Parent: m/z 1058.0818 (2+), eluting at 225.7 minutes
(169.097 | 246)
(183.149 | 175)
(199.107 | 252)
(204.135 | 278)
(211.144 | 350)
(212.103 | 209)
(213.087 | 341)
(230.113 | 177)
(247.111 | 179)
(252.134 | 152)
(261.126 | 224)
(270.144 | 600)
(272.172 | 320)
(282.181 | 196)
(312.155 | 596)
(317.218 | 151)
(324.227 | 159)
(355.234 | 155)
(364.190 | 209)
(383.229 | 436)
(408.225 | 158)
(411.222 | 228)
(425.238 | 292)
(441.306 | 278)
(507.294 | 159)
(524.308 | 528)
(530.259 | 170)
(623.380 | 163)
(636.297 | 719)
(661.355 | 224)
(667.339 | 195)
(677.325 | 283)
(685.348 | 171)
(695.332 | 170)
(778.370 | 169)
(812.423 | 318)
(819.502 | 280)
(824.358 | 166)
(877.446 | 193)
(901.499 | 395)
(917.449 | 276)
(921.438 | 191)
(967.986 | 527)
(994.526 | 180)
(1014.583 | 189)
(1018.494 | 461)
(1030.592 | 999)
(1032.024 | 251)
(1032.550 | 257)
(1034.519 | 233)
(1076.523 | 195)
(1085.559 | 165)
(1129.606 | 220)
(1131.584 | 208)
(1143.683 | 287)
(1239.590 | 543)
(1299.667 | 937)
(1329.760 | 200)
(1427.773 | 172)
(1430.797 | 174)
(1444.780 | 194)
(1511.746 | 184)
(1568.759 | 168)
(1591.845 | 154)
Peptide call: TPALSSQTWLPNPVVYLTK, probability 0.98
Modifications: none | Chemical formula: C99H155N23O28 | Bonds covered: 10 of 18 | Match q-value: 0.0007 | Order not shown by the fragments: T1-P2, S5-Q7, P11-N12, P13-V14, Y16-K19
Peak assignments:
199.107	b2
252.134	b3-H2O
270.144	b3
282.181	internal PAL
355.234	a4
383.229	b4
408.225	internal PNPV
507.294	internal PNPVV
524.308	y4
623.380	y5
667.339	b7-H2O
685.348	b7
819.502	y7
1030.592	y9
1085.559	b10
1143.683	y10
1329.760	y11
1430.797	y12
1591.845	b15

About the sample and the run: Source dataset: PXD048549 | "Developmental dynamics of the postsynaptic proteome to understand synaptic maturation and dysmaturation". Species listed for the study: Callithrix jacchus and Mus musculus. Sample details: health: normal; time: adult; extract: postsynaptic density fraction. Enzyme used for proteolysis: trypsin. Acquired on Q Exactive HF-X with HCD.